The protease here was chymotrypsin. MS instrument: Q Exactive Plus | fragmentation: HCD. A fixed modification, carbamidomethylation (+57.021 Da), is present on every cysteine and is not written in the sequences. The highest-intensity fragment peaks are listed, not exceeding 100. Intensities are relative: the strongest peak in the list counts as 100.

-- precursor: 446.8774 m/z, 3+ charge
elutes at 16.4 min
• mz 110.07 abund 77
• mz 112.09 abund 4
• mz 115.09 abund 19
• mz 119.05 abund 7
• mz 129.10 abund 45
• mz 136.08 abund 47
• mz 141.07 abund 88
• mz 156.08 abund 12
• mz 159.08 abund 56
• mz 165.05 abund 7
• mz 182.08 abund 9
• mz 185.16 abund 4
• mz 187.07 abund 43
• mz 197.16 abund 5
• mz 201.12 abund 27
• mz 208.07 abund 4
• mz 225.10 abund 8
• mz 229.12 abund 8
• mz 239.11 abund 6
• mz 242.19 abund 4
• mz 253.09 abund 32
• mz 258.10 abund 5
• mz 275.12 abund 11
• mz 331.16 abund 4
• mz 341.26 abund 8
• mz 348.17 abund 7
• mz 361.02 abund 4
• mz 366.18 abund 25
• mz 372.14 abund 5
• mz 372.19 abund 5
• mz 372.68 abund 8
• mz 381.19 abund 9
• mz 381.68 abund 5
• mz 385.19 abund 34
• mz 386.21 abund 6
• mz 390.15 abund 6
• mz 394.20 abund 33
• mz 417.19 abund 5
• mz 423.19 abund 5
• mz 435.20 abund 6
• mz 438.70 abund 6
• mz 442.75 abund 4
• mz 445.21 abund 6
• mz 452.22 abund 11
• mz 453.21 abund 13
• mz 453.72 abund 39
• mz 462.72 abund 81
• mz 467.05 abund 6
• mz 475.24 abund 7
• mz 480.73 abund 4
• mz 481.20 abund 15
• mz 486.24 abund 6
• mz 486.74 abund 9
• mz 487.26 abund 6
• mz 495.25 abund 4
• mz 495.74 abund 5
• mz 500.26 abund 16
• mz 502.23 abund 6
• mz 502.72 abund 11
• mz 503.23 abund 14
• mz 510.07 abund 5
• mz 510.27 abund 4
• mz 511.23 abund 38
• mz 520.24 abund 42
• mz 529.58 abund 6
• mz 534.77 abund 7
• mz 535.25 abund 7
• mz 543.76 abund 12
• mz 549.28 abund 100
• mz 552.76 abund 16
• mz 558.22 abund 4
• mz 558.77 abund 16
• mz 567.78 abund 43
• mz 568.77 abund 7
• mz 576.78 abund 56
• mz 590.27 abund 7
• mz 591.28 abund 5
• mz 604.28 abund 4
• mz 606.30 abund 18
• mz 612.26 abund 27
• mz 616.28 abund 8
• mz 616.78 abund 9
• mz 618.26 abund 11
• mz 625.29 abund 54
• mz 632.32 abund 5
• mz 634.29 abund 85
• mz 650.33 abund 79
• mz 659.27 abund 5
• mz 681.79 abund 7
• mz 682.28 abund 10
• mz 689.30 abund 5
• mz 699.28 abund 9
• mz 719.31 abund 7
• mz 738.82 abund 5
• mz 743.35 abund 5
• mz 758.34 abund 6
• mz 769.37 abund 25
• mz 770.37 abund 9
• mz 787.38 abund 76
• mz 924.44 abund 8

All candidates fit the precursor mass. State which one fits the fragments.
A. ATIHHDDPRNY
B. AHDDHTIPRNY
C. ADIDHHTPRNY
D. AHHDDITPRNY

C; ADIDHHTPRNY. Matching b and y ions: 4 for A, 4 for B, 13 for C and 6 for D.

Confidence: 0.99
Interpreted peaks:
- 110.07: H immonium
- 112.09: R-NH3 immonium
- 136.08: Y immonium
- 159.08: a2
- 182.08: y1
- 187.07: b2
- 201.12: internal DI-CO
- 225.10: internal DH-CO
- 229.12: internal DI
- 239.11: internal HT
- 253.09: internal DH
- 366.18: internal IDH
- 385.19: y6-H2O++
- 390.15: internal DHH
- 394.20: y6++
- 423.19: y10+++
- 435.20: y3-NH3
- 452.22: y3
- 453.72: y7-H2O++
- 462.72: y7++
- 481.20: internal DIDH
- 503.23: internal IDHH
- 511.23: y8-H2O++
- 520.24: y8++
- 549.28: y4
- 567.78: y9-H2O++
- 576.78: y9++
- 625.29: y10-H2O++
- 632.32: y5-H2O
- 634.29: y10++
- 650.33: y5
- 689.30: b6
- 769.37: y6-H2O
- 787.38: y6
- 924.44: y7